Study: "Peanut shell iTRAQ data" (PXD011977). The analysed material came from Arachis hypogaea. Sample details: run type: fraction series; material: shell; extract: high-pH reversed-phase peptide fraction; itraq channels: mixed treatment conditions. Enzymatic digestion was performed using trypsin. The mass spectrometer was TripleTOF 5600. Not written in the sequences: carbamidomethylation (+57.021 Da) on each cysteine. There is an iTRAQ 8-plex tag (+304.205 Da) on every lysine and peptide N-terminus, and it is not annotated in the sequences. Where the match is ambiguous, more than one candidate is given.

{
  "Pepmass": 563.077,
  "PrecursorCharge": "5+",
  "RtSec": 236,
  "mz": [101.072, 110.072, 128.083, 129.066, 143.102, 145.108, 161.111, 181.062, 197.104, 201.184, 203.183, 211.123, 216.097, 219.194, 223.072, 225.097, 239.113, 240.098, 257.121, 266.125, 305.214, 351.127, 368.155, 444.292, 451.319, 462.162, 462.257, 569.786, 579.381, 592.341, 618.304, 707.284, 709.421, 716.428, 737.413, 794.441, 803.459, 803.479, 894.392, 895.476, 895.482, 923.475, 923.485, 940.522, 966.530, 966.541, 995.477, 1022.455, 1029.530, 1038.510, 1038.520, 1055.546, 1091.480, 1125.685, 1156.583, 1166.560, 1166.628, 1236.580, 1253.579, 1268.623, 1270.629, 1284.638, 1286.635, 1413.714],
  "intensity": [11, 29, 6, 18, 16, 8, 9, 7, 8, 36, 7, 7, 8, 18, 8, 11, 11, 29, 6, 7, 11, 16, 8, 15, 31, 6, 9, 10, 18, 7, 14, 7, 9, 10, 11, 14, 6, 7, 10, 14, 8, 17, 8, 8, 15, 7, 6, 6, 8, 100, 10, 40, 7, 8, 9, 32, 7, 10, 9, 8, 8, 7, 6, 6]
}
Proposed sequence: RFEGEDQSQQQQQDSHQK
Confidence: very strong, 99%
PTMs: only the fixed ones | Formula: C102[13C]14H183N37[15N]2O42 | Theoretical neutral mass: 2810.3793 Da
Peak assignments:
101.072 → imm. Q
110.072 → imm. H
305.214 → intact tag
451.319 → y1
579.381 → y2
618.304 → b8-18(2+)
709.421 → a3
716.428 → y3
737.413 → b3
794.441 → b4
803.459 → y4
923.485 → b5
1029.530 → y6-17
1038.520 → b6
1156.583 → y7-18
1166.560 → b7
1236.580 → b8-17
1253.579 → b8
1284.638 → y8-18
1413.714 → y9-17